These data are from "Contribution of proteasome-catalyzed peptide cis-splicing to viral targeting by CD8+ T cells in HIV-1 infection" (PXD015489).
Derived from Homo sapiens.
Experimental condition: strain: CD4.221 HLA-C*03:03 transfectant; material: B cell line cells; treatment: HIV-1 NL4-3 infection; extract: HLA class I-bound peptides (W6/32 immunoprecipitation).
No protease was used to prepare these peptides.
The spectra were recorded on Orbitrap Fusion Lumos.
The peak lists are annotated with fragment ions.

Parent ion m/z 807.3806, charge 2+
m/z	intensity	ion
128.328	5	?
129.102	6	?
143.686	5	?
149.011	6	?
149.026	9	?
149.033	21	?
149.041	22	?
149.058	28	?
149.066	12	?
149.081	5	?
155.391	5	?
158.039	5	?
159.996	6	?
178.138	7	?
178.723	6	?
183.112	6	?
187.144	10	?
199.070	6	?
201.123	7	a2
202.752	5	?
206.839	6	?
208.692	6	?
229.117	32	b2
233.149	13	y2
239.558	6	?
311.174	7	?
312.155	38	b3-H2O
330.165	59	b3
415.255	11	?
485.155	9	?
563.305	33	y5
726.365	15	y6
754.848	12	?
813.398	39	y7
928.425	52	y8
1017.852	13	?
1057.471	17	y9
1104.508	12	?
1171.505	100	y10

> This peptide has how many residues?
A total of 14 residues.

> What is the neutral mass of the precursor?
That works out to 1612.747 Da: (m/z − 1.00728) × 2.

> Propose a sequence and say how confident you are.
* LDTLNEDSYKDSTL (99%)

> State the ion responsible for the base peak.
At m/z 1171.505 the ion is y10, which denotes the last 10 residues (NEDSYKDSTL), charge 1+.

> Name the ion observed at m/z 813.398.
The peak at m/z 813.398 comes from y7, that is, the last 7 residues (SYKDSTL), charge 1+.

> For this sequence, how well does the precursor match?
Using the theoretical m/z of 807.3807, one obtains an error of -0.1 ppm.